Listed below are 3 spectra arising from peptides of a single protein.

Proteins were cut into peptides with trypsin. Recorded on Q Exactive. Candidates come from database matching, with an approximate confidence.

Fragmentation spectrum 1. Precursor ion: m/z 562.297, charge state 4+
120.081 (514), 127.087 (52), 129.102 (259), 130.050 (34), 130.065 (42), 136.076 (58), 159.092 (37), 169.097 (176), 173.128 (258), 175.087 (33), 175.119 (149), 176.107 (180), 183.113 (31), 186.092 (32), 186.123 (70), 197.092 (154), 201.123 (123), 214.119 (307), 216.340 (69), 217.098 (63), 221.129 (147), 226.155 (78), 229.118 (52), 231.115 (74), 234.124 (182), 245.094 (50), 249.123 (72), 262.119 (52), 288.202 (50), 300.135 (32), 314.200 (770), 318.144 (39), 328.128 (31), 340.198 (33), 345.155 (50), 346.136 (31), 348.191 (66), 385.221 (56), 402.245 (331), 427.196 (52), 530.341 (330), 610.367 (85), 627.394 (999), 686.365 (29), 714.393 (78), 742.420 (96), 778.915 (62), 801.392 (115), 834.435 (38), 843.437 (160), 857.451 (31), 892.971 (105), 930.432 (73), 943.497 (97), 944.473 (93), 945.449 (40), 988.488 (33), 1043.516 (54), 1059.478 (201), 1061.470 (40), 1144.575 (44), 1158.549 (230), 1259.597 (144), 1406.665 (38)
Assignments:
y5 627.39
y5++ 314.20
F immonium 120.08
y3 402.25
y4 530.34
b2 214.12
internal TV-CO 173.13
internal NF-CO 234.12
y14++ 843.44
b2-NH3 197.09
y1 175.12
internal FT-CO 221.13
internal TV 201.12
y15++ 892.97
y16++ 943.50
y6 742.42
y5-NH3 610.37
internal PK 226.16
y12++ 714.39
internal FT-H2O 231.12
internal FT 249.12
a2 186.12
internal FTV 348.19
y13++ 778.92
y3-NH3 385.22
internal VE 229.12
internal NF 262.12
y2 288.20
y14-H2O++ 834.44
internal PKN 340.20
y8 988.49
internal TV-H2O 183.11
y7 857.45
b12-H2O++ 686.37
Matches:
#1 VNFTVEEIRGLMDDPKNIR | 99%

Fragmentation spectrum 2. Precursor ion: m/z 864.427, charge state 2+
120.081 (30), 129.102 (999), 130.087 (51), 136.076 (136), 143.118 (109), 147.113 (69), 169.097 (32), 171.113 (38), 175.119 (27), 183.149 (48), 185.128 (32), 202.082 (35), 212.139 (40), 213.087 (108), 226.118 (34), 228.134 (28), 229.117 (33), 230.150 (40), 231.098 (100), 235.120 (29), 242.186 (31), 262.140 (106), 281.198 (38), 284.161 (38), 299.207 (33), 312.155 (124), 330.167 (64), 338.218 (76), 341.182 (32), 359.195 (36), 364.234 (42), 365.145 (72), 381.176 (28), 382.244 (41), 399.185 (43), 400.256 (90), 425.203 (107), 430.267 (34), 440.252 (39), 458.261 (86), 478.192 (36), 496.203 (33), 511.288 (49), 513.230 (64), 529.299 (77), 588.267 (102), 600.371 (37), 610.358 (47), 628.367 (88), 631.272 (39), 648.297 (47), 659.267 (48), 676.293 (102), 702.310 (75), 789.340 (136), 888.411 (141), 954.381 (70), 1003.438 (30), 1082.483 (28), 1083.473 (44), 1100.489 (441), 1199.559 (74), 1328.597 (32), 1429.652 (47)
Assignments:
y1-H2O 129.10
y9 1100.49
y7 888.41
Y immonium 136.08
y6 789.34
internal VPD 312.16
a2 143.12
internal PD 213.09
y3 425.20
y2 262.14
internal PDVSNY 676.29
y4 588.27
internal TE 231.10
b4 400.26
b6 628.37
internal KTEV 458.26
b5 529.30
y5 702.31
y10 1199.56
internal SNY 365.15
y1 147.11
internal PDVSN 513.23
internal TEV 330.17
y1-NH3 130.09
b5-H2O 511.29
b6-H2O 610.36
y12 1429.65
y9-NH3 1083.47
internal PDVS 399.19
b4-H2O 382.24
internal KT 230.15
internal KT-H2O 212.14
b3-H2O 281.20
b2 171.11
a6 600.37
internal KTE 359.20
internal SN 202.08
internal EV 229.12
b3 299.21
internal KTE-H2O 341.18
y11 1328.60
internal IK 242.19
y8 1003.44
y9-H2O 1082.48
Matches:
#1 GIKTEVPDVSNYYDK | 99%

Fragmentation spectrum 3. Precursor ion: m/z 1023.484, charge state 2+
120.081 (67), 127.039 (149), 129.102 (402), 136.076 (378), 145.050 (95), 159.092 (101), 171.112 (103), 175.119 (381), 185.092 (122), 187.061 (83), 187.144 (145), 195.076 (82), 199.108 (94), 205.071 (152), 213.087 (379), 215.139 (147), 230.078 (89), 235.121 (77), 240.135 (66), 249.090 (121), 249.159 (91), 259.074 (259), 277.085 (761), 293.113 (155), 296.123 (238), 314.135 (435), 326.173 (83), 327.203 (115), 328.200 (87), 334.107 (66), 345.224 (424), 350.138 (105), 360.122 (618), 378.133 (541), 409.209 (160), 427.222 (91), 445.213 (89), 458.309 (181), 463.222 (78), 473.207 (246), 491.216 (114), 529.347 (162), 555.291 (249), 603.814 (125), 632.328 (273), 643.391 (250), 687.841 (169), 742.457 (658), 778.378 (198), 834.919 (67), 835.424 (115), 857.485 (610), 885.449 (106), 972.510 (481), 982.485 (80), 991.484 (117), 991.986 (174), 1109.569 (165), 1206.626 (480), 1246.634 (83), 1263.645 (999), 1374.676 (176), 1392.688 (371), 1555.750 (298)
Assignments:
y12 1263.65
b2 277.09
y7 742.46
b3-H2O 360.12
y8 857.49
b3 378.13
y9 972.51
y11 1206.63
b3-CH4SO 314.14
y3 345.22
y1 175.12
b2-CH4SO 213.09
Y immonium 136.08
y13 1392.69
y14 1555.75
y12++ 632.33
b2-H2O 259.07
y6 643.39
y10++ 555.29
b4-H2O 473.21
y14++ 778.38
y4 458.31
y13-H2O 1374.68
prec-CH4SO++ 13C 991.99
y13-H2O++ 687.84
y10 1109.57
y5 529.35
internal YE 293.11
internal TL 215.14
internal TL-CO 187.14
y11++ 603.81
a2 249.09
prec-CH4SO++ 991.48
y15++ 13C 835.42
b4 491.22
y16++ 885.45
a3 350.14
internal IG 171.11
b4-CH4SO 427.22
y3-NH3 328.20
a4 463.22
internal PH 235.12
y15++ 834.92
Matches:
#1 M[Oxidation]ETLYEGPHDDVNAIGIR | 99%

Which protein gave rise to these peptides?
Elongation factor 2 (AA0117_g10212, A0A177DKK1, Alternaria alternata).

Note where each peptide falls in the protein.
VNFTVEEIRGLMDDPKNIR (2-20), METLYEGPHDDVNAIGIR (353-370), GIKTEVPDVSNYYDK (828-842).

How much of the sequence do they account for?
6% coverage, from 52 of 843 residues.